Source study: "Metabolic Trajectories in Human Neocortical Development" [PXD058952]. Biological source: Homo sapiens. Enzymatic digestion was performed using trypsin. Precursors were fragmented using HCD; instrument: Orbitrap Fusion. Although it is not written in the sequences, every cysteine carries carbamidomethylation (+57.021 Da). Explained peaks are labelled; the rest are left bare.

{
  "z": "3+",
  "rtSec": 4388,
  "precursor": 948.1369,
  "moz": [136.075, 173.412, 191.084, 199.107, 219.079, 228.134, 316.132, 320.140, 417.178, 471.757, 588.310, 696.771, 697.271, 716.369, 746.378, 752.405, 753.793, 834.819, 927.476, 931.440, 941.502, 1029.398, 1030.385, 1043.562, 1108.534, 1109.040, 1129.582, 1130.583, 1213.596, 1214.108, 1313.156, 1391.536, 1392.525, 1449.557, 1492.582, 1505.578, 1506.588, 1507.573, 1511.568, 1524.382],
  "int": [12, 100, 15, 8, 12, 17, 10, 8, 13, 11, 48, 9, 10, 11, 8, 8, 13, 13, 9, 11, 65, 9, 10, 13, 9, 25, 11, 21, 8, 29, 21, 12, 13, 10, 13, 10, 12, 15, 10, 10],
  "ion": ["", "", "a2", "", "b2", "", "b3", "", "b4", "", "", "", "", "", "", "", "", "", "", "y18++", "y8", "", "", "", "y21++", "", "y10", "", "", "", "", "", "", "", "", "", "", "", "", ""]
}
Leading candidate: M[Oxidation]APTPIPTRSPSDSSTASTPVAEQIER (probable)
PTMs: oxidation on M1; Elemental formula: C118H196N34O45S; Mass error: +2.6 ppm; Intensity explained: 22%; Protein match: Drebrin (DBN1, Q16643); Position in protein: 328-354; Measured neutral mass: 2841.389 Da; Order taken from the database: M1-A2, P5-I6, P7-R9, S10-A17, S18-T19, P20-R27